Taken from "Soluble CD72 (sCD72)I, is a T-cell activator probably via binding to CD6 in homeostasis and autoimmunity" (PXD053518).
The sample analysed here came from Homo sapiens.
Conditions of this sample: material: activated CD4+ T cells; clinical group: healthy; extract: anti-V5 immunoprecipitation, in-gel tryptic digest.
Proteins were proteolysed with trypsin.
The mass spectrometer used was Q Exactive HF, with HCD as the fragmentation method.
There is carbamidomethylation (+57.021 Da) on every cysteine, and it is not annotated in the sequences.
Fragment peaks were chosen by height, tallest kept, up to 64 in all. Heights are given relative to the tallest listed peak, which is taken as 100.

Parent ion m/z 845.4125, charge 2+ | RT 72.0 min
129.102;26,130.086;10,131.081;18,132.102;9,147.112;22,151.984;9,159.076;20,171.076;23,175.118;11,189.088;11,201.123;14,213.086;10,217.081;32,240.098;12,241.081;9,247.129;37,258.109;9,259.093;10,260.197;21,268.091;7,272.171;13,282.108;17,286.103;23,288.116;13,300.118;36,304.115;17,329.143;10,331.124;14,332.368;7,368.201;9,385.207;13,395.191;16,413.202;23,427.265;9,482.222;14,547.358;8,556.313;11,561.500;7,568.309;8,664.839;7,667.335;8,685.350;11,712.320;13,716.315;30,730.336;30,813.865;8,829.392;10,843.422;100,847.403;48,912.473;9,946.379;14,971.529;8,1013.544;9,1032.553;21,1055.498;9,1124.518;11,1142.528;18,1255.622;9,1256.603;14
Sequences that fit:
  SAEEGKQIPDSLSTDL (confidence 99%)
Modified residues: none
Chemical formula: C70H116N18O30
Monoisotopic mass: 1688.8105 Da
Mass error: -0.0 ppm
Explained intensity: 48%
Bonds covered: 9 of 15
Source protein: Dedicator of cytokinesis protein 2 (DOCK2, Q92608)
Location: 1815-1830
Protein's organism: Homo sapiens
Neutral mass: 1688.810 Da
Stretches of unproven order: S1-A2, E4-Q7, P9-D10, S13-T14
Fragment annotation:
129.102;26 [?],130.086;10 [?],131.081;18 [a2],132.102;9 [y1],147.112;22 [?],151.984;9 [?],159.076;20 [b2],171.076;23 [?],175.118;11 [?],189.088;11 [?],201.123;14 [?],213.086;10 [?],217.081;32 [?],240.098;12 [?],241.081;9 [?],247.129;37 [y2],258.109;9 [?],259.093;10 [?],260.197;21 [?],268.091;7 [?],272.171;13 [?],282.108;17 [internal-PDS-H2O],286.103;23 [internal-STD-H2O],288.116;13 [b3],300.118;36 [internal-PDS],304.115;17 [internal-STD],329.143;10 [?],331.124;14 [?],332.368;7 [?],368.201;9 [?],385.207;13 [?],395.191;16 [?],413.202;23 [internal-IPDS],427.265;9 [internal-GKQI],482.222;14 [?],547.358;8 [?],556.313;11 [?],561.500;7 [?],568.309;8 [?],664.839;7 [?],667.335;8 [?],685.350;11 [?],712.320;13 [b7-H2O],716.315;30 [?],730.336;30 [b7],813.865;8 [?],829.392;10 [y8-H2O],843.422;100 [b8],847.403;48 [y8],912.473;9 [?],946.379;14 [?],971.529;8 [?],1013.544;9 [?],1032.553;21 [?],1055.498;9 [b10],1124.518;11 [b11-H2O],1142.528;18 [b11],1255.622;9 [b12],1256.603;14 [?]